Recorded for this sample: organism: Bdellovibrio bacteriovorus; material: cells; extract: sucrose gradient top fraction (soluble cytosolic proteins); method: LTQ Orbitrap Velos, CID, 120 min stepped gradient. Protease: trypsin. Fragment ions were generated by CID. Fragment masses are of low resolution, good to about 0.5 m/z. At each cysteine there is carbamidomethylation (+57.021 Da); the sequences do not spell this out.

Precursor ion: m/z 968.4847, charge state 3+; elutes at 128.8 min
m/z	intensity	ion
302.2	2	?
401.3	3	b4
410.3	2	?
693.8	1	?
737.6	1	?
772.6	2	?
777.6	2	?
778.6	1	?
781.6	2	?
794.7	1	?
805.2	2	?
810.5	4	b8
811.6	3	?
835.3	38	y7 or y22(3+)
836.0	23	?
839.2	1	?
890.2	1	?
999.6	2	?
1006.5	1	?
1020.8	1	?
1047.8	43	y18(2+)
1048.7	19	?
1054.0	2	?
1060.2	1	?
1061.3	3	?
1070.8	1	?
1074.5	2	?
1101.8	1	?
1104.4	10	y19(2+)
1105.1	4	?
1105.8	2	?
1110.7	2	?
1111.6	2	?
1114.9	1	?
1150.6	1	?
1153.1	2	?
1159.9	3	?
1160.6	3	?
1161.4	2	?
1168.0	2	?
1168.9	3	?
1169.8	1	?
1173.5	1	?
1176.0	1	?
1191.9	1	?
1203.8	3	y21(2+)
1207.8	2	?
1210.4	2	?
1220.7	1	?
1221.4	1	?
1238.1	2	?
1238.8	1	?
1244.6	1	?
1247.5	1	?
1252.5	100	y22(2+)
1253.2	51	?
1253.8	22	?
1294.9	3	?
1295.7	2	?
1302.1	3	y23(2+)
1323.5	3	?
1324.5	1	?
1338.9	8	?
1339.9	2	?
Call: DGEVPAQIPVYFNSPMGHEVALLYEK [0.99]
Molecular formula: C133H199N31O40S; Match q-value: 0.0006; Taxon: Bdellovibrio bacteriovorus; Neutral mass: 2902.432 Da; Order taken from the database: D1-E3, A6-Q7, P9-K26